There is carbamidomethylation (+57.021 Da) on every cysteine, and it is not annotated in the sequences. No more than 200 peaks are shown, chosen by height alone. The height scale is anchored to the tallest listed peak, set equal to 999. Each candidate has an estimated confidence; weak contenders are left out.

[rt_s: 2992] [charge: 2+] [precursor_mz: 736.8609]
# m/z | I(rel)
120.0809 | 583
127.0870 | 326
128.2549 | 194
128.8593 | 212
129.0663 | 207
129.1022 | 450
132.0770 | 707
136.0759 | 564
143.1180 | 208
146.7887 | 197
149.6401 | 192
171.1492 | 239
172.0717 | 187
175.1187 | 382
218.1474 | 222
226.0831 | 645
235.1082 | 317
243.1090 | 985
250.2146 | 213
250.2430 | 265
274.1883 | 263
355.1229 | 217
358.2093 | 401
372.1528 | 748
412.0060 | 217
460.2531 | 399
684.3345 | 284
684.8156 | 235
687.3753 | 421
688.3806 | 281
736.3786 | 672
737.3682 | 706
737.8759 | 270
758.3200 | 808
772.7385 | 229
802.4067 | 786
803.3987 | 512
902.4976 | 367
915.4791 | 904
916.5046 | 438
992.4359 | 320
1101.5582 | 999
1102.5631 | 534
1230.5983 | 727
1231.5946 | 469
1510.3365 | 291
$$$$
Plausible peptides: {"NQEWIDNIGEVR": 0.99}
Formula: C63H97N19O22; Error: +1.1 ppm; Backbone bonds with an ion: 8 of 11; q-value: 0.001; Precursor neutral mass: 1471.707 Da; Order not shown by the fragments: N1-Q2, N7-I8, G9-E10
Fragment annotation:
- 175.1187: y1
- 226.0831: b2-NH3
- 243.1090: b2
- 274.1883: y2
- 355.1229: b3-NH3
- 372.1528: b3
- 460.2531: y4
- 687.3753: y6
- 688.3806: y6 isotope
- 802.4067: y7
- 915.4791: y8
- 1101.5582: y9
- 1102.5631: y9 isotope
- 1230.5983: y10
- 1231.5946: y10 isotope

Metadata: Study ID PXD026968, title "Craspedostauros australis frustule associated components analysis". Organism: Craspedostauros australis. Conditions of this sample: material: frustule (cell wall) extract. Digestion protease: trypsin. The instrument used was Q Exactive HF.